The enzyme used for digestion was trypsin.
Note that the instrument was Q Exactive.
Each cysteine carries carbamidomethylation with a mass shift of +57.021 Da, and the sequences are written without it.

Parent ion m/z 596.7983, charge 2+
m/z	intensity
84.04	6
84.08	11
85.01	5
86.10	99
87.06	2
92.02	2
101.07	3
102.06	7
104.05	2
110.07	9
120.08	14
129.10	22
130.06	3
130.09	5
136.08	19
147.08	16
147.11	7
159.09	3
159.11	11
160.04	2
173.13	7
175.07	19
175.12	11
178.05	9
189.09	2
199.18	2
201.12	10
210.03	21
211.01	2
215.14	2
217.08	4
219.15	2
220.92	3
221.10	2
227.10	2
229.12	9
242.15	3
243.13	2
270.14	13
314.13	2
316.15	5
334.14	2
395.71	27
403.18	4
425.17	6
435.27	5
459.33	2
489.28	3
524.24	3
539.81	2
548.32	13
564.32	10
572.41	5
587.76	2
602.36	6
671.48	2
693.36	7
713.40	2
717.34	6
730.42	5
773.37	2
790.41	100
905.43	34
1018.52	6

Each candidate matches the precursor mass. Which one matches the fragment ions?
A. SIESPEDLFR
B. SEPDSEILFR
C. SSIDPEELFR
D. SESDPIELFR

SSIDPEELFR, option C. Matched b and y ions per candidate: 3 for A, 4 for B, 10 for C and 4 for D.

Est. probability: 99%
Interpreted peaks: 84.04 E-H2O immonium, 86.10 L/I immonium, 102.06 E immonium, 120.08 F immonium, 147.08 a(2), 173.13 internal SI-CO, 175.07 b(2), 175.12 y(1), 201.12 internal SI, 215.14 internal EL-CO, 227.10 internal PE, 229.12 internal ID, 243.13 internal EL, 270.14 b(3)-H2O, 316.15 internal SID, 395.71 y(6)++, 403.18 b(4), 435.27 y(3), 564.32 y(4), 693.36 y(5), 790.41 y(6), 905.43 y(7), 1018.52 y(8)